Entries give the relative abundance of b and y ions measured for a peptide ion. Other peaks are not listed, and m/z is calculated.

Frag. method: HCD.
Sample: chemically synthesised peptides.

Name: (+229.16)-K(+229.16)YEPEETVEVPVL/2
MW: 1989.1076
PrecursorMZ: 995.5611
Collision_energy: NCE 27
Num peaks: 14
231.170 20 y2
328.223 390 y3
427.292 50 y4
587.428 10 b1
617.840 40 b6^2
668.363 90 b7^2
717.898 140 b8^2
782.419 999 b9^2
831.953 689 b10^2
879.534 40 b3
930.014 30 b12^2
1434.788 10 b8
1563.831 30 b9
1662.899 50 b10

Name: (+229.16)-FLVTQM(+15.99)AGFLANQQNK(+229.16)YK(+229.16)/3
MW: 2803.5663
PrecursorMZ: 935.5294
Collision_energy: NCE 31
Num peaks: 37
376.276 523 y1
377.239 642 b1
448.802 71 y3^2
490.323 892 b2
505.824 143 y4^2
539.339 309 y2
569.853 131 y5^2
589.391 999 b3
633.882 238 y6^2
690.439 416 b4
690.904 369 y7^2
726.422 345 y8^2
782.964 262 y9^2
818.497 428 b5
856.498 143 y10^2
885.009 369 y11^2
896.597 131 y3
920.528 357 y12^2
965.533 155 b6
994.045 143 y13^2
1010.640 309 y4
1036.570 131 b7
1058.075 119 y14^2
1093.591 178 b8
1108.599 357 y15^2
1133.625 119 b16^2
1138.698 262 y5
1158.133 155 y16^2
1214.675 178 y17^2
1215.156 285 b17^2
1240.660 155 b9
1266.757 131 y6
1353.744 83 b10
1380.800 285 y7
1451.837 238 y8
1564.921 83 y9
1769.011 59 y11

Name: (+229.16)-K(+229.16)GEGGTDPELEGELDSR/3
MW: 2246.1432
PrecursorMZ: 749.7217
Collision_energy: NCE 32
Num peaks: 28
175.119 30 y1
262.151 410 y2
377.178 10 y3
387.250 50 b3^2
415.760 20 b4^2
444.271 20 b5^2
490.262 40 y4
494.795 40 b6^2
552.308 999 b7^2
572.778 30 y10^2
587.428 10 b1
600.835 20 b8^2
665.356 180 b9^2
676.326 90 y6
721.898 60 b10^2
786.419 80 b11^2
805.369 60 y7
814.930 30 b12^2
879.452 70 b13^2
918.453 70 y8
988.583 10 b6
993.507 150 b15^2
1037.023 20 b16^2
1047.495 60 y9
1103.610 90 b7
1144.548 330 y10
1329.705 10 b9
1474.666 10 y14